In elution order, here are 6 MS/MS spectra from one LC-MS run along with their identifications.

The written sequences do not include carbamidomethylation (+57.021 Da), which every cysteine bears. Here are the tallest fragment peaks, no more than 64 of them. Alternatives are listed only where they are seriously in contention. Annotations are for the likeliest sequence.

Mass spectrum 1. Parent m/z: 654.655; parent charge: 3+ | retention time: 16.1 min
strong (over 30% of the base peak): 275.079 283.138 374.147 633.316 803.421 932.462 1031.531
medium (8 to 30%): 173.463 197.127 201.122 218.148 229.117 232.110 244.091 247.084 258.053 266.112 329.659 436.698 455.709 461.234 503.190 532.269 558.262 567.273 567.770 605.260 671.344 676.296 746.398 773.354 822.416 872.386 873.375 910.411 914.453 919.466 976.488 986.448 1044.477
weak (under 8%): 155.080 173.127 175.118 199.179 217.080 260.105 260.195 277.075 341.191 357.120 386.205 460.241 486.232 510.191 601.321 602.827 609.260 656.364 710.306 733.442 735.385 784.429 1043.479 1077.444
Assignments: a2 217.080 | y3 341.191 | y9++ 460.241 | b5 510.191 | b6 609.260 | b7 710.306 | y7 735.385 | y8 822.416 | b8 873.375 | y9 919.466 | y10 976.488 | b9 986.448 | b10 1043.479 | b10 M+1 1044.477
Best hit: DEGAHVTYLGPSGSHIGHK, 90%
Modifications: none; Calculated mass: 1960.9391 Da; Neutral mass: 1960.943 Da

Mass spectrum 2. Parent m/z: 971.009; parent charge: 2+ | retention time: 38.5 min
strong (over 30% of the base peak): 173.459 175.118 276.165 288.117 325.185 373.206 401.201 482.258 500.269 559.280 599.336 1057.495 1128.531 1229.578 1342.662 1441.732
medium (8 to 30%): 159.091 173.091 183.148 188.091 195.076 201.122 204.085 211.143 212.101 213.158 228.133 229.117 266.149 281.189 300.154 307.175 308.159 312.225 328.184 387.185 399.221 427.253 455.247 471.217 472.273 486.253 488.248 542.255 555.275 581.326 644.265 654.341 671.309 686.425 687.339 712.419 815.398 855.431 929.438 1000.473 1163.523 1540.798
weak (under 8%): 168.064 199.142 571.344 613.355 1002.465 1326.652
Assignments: b2 173.091 | y1 175.118 | VV internal 199.142 | DI-CO internal 201.122 | IV internal 213.158 | DI internal 229.117 | y2 276.165 | b3 288.117 | ADI internal 300.154 | IVV internal 312.225 | DIV internal 328.184 | a4 373.206 | ADIV internal 399.221 | b4 401.201 | DIVV internal 427.253 | a5 472.273 | b5-H2O 482.258 | b5 500.269 | y5-NH3 542.255 | y5 559.280 | a6 571.344 | b6-H2O 581.326 | b6 599.336 | y6 687.339 | b7 712.419 | y7 815.398 | y8 929.438 | y9 1000.473 | y10 1057.495 | y11 1128.531 | y12 1229.578 | y13 1342.662 | y14 1441.732 | y15 1540.798
Best hit: TADIVVITAGANQQPGETR, 99%
Modifications: none; Calculated mass: 1939.9963 Da; Neutral mass: 1940.003 Da

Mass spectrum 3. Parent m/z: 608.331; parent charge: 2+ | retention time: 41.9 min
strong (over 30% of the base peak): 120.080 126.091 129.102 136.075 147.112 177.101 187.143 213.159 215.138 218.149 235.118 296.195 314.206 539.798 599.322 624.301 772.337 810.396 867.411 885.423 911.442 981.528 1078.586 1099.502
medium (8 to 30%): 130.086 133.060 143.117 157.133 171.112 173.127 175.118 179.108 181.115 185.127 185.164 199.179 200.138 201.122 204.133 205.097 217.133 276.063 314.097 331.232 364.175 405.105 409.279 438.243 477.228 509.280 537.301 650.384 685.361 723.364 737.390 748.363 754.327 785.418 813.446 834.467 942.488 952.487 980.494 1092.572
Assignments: immonium F 120.080 | y1-H2O 129.102 | y1-NH3 130.086 | y1 147.112 | LA-CO internal 157.133 | LA internal 185.127 | y2-H2O 200.138 | y2-NH3 201.122 | y2 218.149 | b2 235.118 | y5++ 296.195 | y3-NH3 314.206 | y3 331.232 | b3-H2O 364.175 | y9++ 539.798 | precursor-H2O++ 599.322 | PFDQFI internal 748.363 | b6-H2O 754.327 | b6 772.337 | y7 834.467 | b7-H2O 867.411 | b7 885.423 | b8-H2O 980.494 | y8 981.528 | y9 1078.586
Best hit: HPFDQFILAK, 99%
Modifications: none; Calculated mass: 1214.6448 Da; Neutral mass: 1214.647 Da
Probable co-eluting peptide: IGMTSVFSADGK, 2+, precursor 606.80. Ions: b2 171.112 | y2 204.133 | y5 477.228 | y7 723.364 | y8 810.396 | y9 911.442 | y11 1099.502

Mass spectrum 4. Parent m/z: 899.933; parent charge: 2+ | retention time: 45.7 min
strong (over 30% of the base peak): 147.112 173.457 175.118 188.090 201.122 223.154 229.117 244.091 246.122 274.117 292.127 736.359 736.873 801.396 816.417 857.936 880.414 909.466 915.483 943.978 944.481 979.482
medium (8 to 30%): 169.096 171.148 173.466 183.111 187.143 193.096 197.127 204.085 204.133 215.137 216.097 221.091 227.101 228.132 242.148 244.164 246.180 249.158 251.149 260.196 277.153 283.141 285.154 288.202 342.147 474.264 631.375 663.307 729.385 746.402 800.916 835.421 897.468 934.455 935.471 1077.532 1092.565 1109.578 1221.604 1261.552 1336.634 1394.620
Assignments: y1 147.112 | a2 201.122 | b2 229.117 | y2 246.180 | b3-H2O 342.147 | y6 631.375 | y7-NH3 729.385 | y7 746.402 | y8 909.466 | y10-NH3 1092.565 | y10 1109.578
Best hit: EVMSDQSLYDGNTLVK, 99%
Modifications: none; Calculated mass: 1797.8455 Da; Neutral mass: 1797.851 Da

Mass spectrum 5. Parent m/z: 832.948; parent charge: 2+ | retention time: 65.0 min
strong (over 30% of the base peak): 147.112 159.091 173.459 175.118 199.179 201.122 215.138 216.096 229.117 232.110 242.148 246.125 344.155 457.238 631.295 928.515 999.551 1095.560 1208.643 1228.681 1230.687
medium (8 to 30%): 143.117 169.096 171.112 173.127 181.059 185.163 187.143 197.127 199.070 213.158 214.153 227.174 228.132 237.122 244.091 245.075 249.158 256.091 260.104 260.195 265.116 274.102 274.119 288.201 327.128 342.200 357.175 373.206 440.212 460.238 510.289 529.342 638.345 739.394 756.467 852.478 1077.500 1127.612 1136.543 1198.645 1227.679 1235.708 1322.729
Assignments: y1 147.112 | b2-NH3 199.070 | b2 216.096 | y2 260.195 | b3-NH3 327.128 | b3 344.155 | INE internal 357.175 | b4-NH3 440.212 | b4 457.238 | y4 510.289 | y5 638.345 | y6 739.394 | y7 852.478 | y9 1095.560 | y10 1208.643
Best hit: SQQLINELTQSYLK, 99%
Modifications: none; Calculated mass: 1663.8781 Da; Neutral mass: 1663.881 Da

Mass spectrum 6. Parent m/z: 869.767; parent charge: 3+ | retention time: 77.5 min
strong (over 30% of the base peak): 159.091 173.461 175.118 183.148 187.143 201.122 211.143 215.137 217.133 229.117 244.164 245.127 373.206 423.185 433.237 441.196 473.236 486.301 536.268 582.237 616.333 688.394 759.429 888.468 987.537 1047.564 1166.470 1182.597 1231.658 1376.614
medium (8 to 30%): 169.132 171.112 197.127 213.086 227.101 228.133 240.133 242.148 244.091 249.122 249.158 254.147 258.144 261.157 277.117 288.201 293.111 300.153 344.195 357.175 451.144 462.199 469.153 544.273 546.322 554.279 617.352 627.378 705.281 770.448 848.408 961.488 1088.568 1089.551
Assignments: immonium W 159.091 | AIG internal 242.148 | y2-NH3 258.144 | VEA internal 300.153 | PFV internal 344.195 | y4 433.237 | b4 462.199 | PFVE internal 473.236 | PFVEA internal 544.273 | y5 546.322 | y12++ 616.333 | y6 617.352 | y7 688.394 | PWYEE internal 705.281 | y8 759.429 | y9 888.468 | y10 987.537 | b9 1166.470 | y12 1231.658 | b11 1376.614
Best hit: M[+15.9949]VNTPWYEEPIPFVEAAAIGTQK, 90%
Modifications: oxidation on M1; Calculated mass: 2606.2727 Da; Neutral mass: 2606.279 Da

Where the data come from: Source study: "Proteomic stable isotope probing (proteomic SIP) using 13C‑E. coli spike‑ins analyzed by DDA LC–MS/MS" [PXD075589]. Sample conditions: organism: mouse gut microbiome with Escherichia coli spike-in; material: feces peptides spiked with E. coli peptides; treatment: 13C-labeled E. coli peptide spike-in; dose: 50 atom% 13C. Protein digestion was performed with trypsin. Instrument: Orbitrap Fusion, HCD.